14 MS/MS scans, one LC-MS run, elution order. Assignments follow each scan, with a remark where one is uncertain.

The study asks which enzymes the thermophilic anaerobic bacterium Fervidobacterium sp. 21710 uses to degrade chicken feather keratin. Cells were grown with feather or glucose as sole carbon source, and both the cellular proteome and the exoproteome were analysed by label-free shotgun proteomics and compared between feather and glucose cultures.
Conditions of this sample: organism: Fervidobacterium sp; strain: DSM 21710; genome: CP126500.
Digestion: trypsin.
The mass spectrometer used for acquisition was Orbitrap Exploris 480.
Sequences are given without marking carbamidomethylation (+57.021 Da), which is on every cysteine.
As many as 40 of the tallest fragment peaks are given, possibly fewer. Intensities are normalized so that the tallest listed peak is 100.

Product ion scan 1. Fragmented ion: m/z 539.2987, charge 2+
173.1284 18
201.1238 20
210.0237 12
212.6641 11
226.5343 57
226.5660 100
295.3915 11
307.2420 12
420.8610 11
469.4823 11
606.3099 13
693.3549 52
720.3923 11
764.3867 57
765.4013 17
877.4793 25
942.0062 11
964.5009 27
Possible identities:
#1 ISIASSSIGSR [confident]
Bond coverage: 5 of 10
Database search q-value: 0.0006
Neutral mass: 1076.583 Da
Order not fixed by the main ion series: S6-R11
Interpreted peaks: a2 (173.1284), b2 (201.1238), y6 (606.3099), y7 (693.3549), y8 (764.3867), y9 (877.4793), y10 (964.5009)

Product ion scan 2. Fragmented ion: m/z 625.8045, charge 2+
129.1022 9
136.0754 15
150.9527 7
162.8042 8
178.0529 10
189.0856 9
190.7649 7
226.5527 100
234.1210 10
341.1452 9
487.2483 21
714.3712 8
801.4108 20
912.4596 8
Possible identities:
#1 STNFSLNPDQK [fairly confident]
Bond coverage: 4 of 10
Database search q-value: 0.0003
Neutral mass: 1249.594 Da
Order not fixed by the main ion series: S1-T2, N3-F4, L6-N7, P8-K11
Interpreted peaks: y1-H2O (129.1022), b2 (189.0856), PDQ internal (341.1452), y4 (487.2483), y6 (714.3712), y7 (801.4108)

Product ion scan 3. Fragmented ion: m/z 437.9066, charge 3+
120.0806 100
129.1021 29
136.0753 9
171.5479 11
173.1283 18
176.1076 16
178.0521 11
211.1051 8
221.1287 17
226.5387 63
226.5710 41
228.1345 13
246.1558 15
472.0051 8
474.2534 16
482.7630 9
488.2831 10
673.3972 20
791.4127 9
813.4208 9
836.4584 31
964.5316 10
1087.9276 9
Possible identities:
#1 FTVQYGKIEAR [confident]
Bond coverage: 5 of 10
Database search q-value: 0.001
Neutral mass: 1310.698 Da
Order not fixed by the main ion series: F1-V3, G6-K7, I8-E9, A10-R11
Interpreted peaks: Imm-F (120.0806), Imm-Y (136.0753), a2 (221.1287), VQ internal (228.1345), y2 (246.1558), y8-NH3++ (474.2534), y8++ (482.7630), y4 (488.2831), y6 (673.3972), y7 (836.4584), y8 (964.5316)

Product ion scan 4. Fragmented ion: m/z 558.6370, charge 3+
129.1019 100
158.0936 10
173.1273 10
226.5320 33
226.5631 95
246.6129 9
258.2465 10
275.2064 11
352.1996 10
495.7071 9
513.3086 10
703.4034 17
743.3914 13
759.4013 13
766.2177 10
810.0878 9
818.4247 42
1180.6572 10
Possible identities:
#1 GVKLDTELDAEDLKK [fairly confident]
Bond coverage: 6 of 14
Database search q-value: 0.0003
Neutral mass: 1672.889 Da
Order not fixed by the main ion series: G1-V2, K3-D5, T6-E7, A10-L13
Interpreted peaks: a2 (129.1019), y2 (275.2064), y6++ (352.1996), b5 (513.3086), y6 (703.4034), b7 (743.3914), y13++ (759.4013), y7 (818.4247)

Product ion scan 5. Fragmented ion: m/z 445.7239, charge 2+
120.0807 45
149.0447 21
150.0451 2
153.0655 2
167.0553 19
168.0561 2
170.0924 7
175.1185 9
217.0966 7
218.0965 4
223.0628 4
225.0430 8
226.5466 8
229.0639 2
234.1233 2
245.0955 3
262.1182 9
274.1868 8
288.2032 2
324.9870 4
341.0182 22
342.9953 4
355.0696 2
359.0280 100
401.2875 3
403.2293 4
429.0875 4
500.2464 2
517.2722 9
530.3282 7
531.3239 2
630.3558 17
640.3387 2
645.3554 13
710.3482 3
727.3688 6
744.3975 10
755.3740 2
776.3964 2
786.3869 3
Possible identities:
#1 NMDEILR [fairly confident]
Bond coverage: 6 of 6
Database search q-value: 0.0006
Neutral mass: 889.433 Da
Order not fixed by the main ion series: none
Interpreted peaks: y1 (175.1185), a2 (218.0965), b2-NH3 (229.0639), y2 (288.2032), y3 (401.2875), y4 (530.3282), y5 (645.3554), y6 (776.3964)
Probable second peptide in the scan: FNLNEVR/2 at m/z 446.24, with b2 (262.1182), y2 (274.1868), y3 (403.2293), y4 (517.2722), y5 (630.3558), y6 (744.3975)

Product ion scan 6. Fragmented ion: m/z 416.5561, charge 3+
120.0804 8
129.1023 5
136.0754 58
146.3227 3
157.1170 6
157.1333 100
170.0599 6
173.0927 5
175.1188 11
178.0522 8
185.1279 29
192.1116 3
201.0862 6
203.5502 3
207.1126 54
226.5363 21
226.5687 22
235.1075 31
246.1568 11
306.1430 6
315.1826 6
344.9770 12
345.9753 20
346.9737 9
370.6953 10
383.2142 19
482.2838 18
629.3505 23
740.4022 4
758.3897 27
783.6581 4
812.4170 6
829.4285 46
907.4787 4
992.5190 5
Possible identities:
#1 AIAYAEFVHAR [confident]
Bond coverage: 8 of 10
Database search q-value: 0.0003
Neutral mass: 1246.646 Da
Order not fixed by the main ion series: A1-I2, A3-Y4
Interpreted peaks: Imm-F (120.0804), Imm-Y (136.0754), a2 (157.1333), AE-CO internal (173.0927), y1 (175.1188), b2 (185.1279), y3++ (192.1116), AE internal (201.0862), AY-CO internal (207.1126), AY internal (235.1075), y2 (246.1568), AYA internal (306.1430), y5++ (315.1826), y6-H2O++ (370.6953), y3 (383.2142), y4 (482.2838), y5 (629.3505), y6 (758.3897), y7 (829.4285)

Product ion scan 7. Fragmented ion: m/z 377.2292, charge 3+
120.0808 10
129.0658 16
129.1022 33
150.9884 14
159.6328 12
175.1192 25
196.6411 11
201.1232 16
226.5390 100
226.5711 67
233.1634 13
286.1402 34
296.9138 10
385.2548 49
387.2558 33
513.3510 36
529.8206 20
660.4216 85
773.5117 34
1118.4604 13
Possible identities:
#1 AGDILFKPLR [confident]
Bond coverage: 7 of 9
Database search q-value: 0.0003
Neutral mass: 1128.666 Da
Order not fixed by the main ion series: D3-I4, P8-L9
Interpreted peaks: Imm-F (120.0808), b2 (129.0658), y1 (175.1192), GDI internal (286.1402), y3 (385.2548), y6++ (387.2558), y4 (513.3510), y9++ (529.8206), y5 (660.4216), y6 (773.5117)

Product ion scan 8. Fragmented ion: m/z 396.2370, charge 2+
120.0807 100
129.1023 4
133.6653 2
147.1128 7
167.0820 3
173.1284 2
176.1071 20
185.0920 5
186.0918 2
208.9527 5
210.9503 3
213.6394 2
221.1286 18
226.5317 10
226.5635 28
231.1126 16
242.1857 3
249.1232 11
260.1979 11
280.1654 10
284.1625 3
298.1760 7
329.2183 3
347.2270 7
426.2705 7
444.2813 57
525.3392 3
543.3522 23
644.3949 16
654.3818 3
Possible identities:
#1 FTVPSLK [confident]
Bond coverage: 6 of 6
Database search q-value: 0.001
Neutral mass: 790.459 Da
Order not fixed by the main ion series: none
Interpreted peaks: Imm-F (120.0807), y1-H2O (129.1023), y1 (147.1128), PS-H2O internal (167.0820), PS internal (185.0920), y4-H2O++ (213.6394), a2 (221.1286), b2-H2O (231.1126), y2-H2O (242.1857), b2 (249.1232), y2 (260.1979), TVP-H2O internal (280.1654), VPS internal (284.1625), TVP internal (298.1760), y3-H2O (329.2183), y3 (347.2270), y4-H2O (426.2705), y4 (444.2813), y5-H2O (525.3392), y5 (543.3522), y6 (644.3949)

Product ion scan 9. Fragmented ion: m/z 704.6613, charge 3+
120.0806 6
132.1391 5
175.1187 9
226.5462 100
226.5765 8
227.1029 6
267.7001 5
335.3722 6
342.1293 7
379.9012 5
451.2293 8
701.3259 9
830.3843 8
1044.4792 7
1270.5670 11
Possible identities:
#1 FHNGATLTPEDVEYSFER [fairly confident]
Bond coverage: 6 of 17
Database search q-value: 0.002
Neutral mass: 2110.962 Da
Order not fixed by the main ion series: F1-T8, P9-E10, D11-V12, Y14-S15, F16-E17
Interpreted peaks: Imm-F (120.0806), y1 (175.1187), PED internal (342.1293), y3 (451.2293), y5 (701.3259), y6 (830.3843), y8 (1044.4792), y10 (1270.5670)

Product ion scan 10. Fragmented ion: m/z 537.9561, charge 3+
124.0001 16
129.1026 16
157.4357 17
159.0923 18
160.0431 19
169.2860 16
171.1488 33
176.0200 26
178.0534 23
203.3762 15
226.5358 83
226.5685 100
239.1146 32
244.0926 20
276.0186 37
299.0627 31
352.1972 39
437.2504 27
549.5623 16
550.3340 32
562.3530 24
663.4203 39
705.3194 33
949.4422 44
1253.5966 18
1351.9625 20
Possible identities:
#1 VVTHILPFDQWEK [fairly confident]
Bond coverage: 4 of 12
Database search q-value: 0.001
Neutral mass: 1610.846 Da
Order not fixed by the main ion series: V1-H4, P7-F8, D9-K13
Interpreted peaks: y1-H2O (129.1026), Imm-W (159.0923), a2 (171.1488), THI internal (352.1972), b4 (437.2504), b5 (550.3340), b6 (663.4203), y5 (705.3194), y7 (949.4422)

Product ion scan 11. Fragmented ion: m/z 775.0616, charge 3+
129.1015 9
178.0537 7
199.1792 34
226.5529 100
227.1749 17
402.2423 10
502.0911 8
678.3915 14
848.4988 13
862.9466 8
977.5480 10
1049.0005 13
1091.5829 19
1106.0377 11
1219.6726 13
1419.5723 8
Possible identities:
#1 ILEDEMEMLKNEGLYINIR [fairly confident]
Bond coverage: 7 of 18
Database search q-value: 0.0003
Neutral mass: 2322.163 Da
Order not fixed by the main ion series: E3-L9, G13-L14, Y15-I16, N17-R19
Interpreted peaks: a2 (199.1792), b2 (227.1749), y3 (402.2423), y5 (678.3915), y7 (848.4988), y8 (977.5480), y17++ (1049.0005), y9 (1091.5829), y10 (1219.6726)

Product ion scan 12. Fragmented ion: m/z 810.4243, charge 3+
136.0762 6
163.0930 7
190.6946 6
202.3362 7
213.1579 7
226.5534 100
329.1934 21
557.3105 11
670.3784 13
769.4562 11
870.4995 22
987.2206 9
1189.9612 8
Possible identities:
#1 VINEAVEEYLGDNITVIVEPGR [fairly confident]
Bond coverage: 6 of 21
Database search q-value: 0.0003
Neutral mass: 2428.251 Da
Order not fixed by the main ion series: V1-I2, N3-I14, V18-E19, P20-R22
Interpreted peaks: Imm-Y (136.0762), b2 (213.1579), y3 (329.1934), y5 (557.3105), y6 (670.3784), y7 (769.4562), y8 (870.4995)

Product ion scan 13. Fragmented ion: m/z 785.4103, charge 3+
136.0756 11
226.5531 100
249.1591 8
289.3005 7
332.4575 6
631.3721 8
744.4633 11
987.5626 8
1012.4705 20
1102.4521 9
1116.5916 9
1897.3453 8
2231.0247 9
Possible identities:
#1 YLDKEFTDILENELTVNGIK [fairly confident]
Bond coverage: 5 of 19
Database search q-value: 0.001
Neutral mass: 2353.209 Da
Order not fixed by the main ion series: Y1-D8, N12-E13, T15-K20
Interpreted peaks: Imm-Y (136.0756), a2 (249.1591), y6 (631.3721), y7 (744.4633), y9 (987.5626), b8 (1012.4705), y10 (1116.5916)

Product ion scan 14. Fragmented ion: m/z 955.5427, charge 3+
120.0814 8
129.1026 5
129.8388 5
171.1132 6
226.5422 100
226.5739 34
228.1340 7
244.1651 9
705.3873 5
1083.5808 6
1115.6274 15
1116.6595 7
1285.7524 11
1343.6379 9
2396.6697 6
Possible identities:
#1 VAQELKEGDLVNLGIGLPTLVANYIPK [tentative]
Neutral mass: 2863.606 Da
Interpreted peaks: y1-H2O (129.1026), b2 (171.1132), GIG internal (228.1340), y2 (244.1651), y6 (705.3873), b10 (1083.5808), y10 (1115.6274), y12 (1285.7524)